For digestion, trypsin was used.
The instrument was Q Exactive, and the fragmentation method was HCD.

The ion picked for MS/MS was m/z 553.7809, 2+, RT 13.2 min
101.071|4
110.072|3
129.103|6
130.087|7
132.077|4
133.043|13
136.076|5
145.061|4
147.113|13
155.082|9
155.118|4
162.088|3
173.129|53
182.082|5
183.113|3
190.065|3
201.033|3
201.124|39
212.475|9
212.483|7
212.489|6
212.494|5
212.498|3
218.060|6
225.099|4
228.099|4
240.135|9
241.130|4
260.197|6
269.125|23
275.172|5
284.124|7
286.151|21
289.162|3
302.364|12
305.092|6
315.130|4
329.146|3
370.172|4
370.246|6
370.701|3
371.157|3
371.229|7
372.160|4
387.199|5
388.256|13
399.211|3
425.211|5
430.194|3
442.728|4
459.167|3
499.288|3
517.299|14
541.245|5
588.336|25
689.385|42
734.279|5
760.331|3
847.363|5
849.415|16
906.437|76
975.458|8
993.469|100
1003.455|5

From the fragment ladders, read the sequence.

The precursor at m/z 553.7809 with charge 2+ has a neutral mass of 1105.547 Da.

y series, read from the C-terminus, beginning at water plus a proton (19.018):
y1 147.113: +128.095 = K
y2 260.197: +113.084 = L/I
y3 388.256: +128.059 = Q
y4 517.299: +129.043 = E
y5 588.336: +71.037 = A
y6 689.385: +101.049 = T
y7 849.415: +160.030 = C(+57.02)
y8 906.437: +57.022 = G
y9 993.469: +87.032 = S
From the final y ion to the full peptide (MH+): 113.09 = L/I

From the N-terminus, the b series, with one proton (1.007) as its origin:
b2 201.124: +200.117 = tentatively L/I + S, or T + V, order unknown
b(n) 847.363: +646.239 = residues not identified by this step
From the last b ion to the whole peptide (MH+, less water): 241.18 = tentatively K + L/I, order unknown

Calculated mass 1105.544 Da; matched peptide ISGC(cam)TAEQLK. The mass differences alone cannot distinguish L from I.

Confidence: 0.99
Annotated peaks: 101.071 [immonium Q], 129.103 [y1-H2O], 130.087 [y1-NH3], 133.043 [immonium C(cam)], 145.061 [int. SG], 147.113 [y1], 173.129 [a2], 183.113 [b2-H2O], 190.065 [int. GC(cam)-CO], 201.124 [b2], 218.060 [int. GC(cam)], 240.135 [b3-H2O], 260.197 [y2], 305.092 [int. SGC(cam)], 329.146 [int. AEQ], 370.246 [y3-H2O], 371.229 [y3-NH3], 388.256 [y3], 425.211 [y7++], 430.194 [int. TAEQ], 499.288 [y4-H2O], 517.299 [y4], 588.336 [y5], 689.385 [y6], 847.363 [b8], 849.415 [y7], 906.437 [y8], 975.458 [y9-H2O], 993.469 [y9]